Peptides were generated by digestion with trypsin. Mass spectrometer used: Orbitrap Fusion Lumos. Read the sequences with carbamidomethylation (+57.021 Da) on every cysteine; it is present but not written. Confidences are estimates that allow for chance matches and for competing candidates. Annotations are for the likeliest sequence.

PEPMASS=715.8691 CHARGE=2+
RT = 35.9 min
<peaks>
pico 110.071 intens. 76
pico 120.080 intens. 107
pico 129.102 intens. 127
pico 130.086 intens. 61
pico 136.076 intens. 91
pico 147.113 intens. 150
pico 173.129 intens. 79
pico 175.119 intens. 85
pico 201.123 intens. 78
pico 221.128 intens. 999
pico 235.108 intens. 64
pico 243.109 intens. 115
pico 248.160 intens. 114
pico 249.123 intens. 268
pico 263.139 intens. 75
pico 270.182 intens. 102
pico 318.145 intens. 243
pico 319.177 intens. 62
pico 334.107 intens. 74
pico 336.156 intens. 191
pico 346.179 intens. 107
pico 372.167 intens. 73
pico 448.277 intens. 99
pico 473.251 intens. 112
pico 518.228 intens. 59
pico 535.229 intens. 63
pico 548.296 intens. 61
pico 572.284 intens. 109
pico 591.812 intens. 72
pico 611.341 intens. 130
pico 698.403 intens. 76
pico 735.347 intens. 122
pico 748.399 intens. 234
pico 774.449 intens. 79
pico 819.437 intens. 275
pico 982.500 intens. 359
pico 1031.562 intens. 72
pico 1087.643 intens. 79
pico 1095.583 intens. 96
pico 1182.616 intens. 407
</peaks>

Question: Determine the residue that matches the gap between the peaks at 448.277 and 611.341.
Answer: The separation is 163.064, consistent with tyrosine (Y) at residue mass 163.063.

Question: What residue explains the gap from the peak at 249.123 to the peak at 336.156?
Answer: Taking the difference yields 87.033, in agreement with serine (S), residue mass 87.032.

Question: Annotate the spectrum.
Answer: 147.113 = y1 +K, 248.160 = y2 +T, 448.277 = y4 +SL, 611.341 = y5 +Y, 748.399 = y6 +H, 819.437 = y7 +A, 982.500 = y8 +Y, 1095.583 = y9 +L, 548.296 = y9++, 1182.616 = y10 +S, 591.812 = y10++, 249.123 = b2 +TF, 336.156 = b3 +S, 129.102 = y1-H2O, 130.086 = y1-NH3, 318.145 = b3-H2O, 221.128 = a2, 173.129 = internal-SL-CO, 201.123 = internal-SL, 235.108 = internal-FS, 372.167 = internal-YAH, 535.229 = internal-YAHY, 110.071 = immonium H, 120.080 = immonium F, 136.076 = immonium Y

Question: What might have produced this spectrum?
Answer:
- TFSLYAHYSLTK	99%

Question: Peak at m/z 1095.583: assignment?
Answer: That's y9 at m/z 1095.583, in other words the last 9 residues (LYAHYSLTK), charge 1+.

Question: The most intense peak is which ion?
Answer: Assignment for m/z 221.128: a2, i.e. the first 2 residues (TF), charge 1+, minus CO.

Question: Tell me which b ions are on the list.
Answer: b2 and b3.

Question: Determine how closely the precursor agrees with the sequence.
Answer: -0.4 ppm, based on a calculated m/z of 715.8694.